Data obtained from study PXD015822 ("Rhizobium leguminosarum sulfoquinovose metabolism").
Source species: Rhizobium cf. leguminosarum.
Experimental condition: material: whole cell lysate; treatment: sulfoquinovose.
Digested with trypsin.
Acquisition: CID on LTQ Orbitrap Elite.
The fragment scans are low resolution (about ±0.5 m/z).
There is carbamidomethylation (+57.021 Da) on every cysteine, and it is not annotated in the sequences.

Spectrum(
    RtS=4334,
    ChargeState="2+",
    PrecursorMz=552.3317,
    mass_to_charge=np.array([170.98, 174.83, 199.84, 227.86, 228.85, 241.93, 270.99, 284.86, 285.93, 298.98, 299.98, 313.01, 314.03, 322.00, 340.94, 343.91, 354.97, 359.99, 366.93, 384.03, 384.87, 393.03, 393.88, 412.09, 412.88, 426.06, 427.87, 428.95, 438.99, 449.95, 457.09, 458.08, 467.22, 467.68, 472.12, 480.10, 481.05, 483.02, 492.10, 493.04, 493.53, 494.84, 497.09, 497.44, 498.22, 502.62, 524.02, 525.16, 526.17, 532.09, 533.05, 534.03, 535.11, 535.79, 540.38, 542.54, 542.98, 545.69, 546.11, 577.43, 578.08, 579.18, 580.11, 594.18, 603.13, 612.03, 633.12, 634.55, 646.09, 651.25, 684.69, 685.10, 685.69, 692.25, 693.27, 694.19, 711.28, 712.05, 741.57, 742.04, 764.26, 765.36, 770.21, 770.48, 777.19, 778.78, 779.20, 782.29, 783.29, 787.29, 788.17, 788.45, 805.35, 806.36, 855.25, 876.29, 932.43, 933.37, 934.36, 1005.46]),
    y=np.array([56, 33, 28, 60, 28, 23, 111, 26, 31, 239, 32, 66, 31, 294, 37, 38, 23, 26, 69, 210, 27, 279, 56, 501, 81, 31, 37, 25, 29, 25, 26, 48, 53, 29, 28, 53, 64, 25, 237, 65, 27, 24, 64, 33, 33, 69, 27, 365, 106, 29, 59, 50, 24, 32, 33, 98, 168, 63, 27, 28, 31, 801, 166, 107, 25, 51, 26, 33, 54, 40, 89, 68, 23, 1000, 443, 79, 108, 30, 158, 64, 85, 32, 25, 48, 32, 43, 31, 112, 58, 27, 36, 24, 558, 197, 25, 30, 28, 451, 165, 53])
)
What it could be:
* VAGAILSVAFR, 99%
Modifications: none
Calculated mass: 1102.6499 Da
Backbone bonds with an ion: 8 of 10
Neutral mass: 1102.649 Da
Peaks accounted for:
m/z 170.98: b2+
m/z 270.99: a4+
m/z 298.98: b4+
m/z 322.00: y2+
m/z 393.03: y3+
m/z 393.88: y3+ iso1
m/z 412.09: b5+
m/z 492.10: y4+
m/z 493.04: y4+ iso1
m/z 525.16: b6+
m/z 526.17: b6+ iso1
m/z 542.98: precursor-H2O++
m/z 579.18: y5+
m/z 580.11: y5+ iso1
m/z 594.18: b7-H2O+
m/z 692.25: y6+
m/z 693.27: y6+ iso1
m/z 711.28: b8+
m/z 764.26: b9-H2O+
m/z 765.36: b9-H2O+ iso1
m/z 782.29: b9+
m/z 783.29: b9+ iso1
m/z 787.29: y7-H2O+
m/z 805.35: y7+
m/z 806.36: y7+ iso1
m/z 876.29: y8+
m/z 933.37: y9+
m/z 934.36: y9+ iso1